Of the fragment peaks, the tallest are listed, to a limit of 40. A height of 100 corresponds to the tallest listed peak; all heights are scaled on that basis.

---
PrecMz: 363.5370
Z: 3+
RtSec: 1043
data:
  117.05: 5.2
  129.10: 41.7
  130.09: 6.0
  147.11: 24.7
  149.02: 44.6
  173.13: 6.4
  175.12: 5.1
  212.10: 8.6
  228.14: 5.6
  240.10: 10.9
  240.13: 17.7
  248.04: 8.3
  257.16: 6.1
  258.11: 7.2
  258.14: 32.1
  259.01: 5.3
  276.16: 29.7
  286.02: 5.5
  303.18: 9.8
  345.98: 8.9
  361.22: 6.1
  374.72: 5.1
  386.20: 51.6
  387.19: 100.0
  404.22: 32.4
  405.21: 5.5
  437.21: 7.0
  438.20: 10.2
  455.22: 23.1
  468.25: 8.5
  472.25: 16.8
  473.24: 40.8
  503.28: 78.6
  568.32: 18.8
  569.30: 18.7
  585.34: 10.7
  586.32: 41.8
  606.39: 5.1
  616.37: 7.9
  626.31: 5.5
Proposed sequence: KQSQ(+0.98)LVQEK - 95%
Mods: deamidation on Q4 | Chemical formula: C46H81N13O17 | Precursor error: +1.7 ppm
Annotation: 387.19 y3-NH3; 503.28 y4; 386.20 y3-H2O; 586.32 b5; 129.10 y1-H2O; 473.24 b4; 404.22 y3; 258.14 y2-H2O; 276.16 y2; 147.11 y1; 455.22 b4-H2O; 568.32 b5-H2O; 240.13 b2-NH3; 240.10 int. QE-H2O; 616.37 y5; 258.11 int. QE; 257.16 b2; 130.09 y1-NH3; 228.14 int. VQ

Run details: The sample analysed here came from Homo sapiens. Proteins were cut into peptides with trypsin. Tandem mass spectra were obtained by HCD.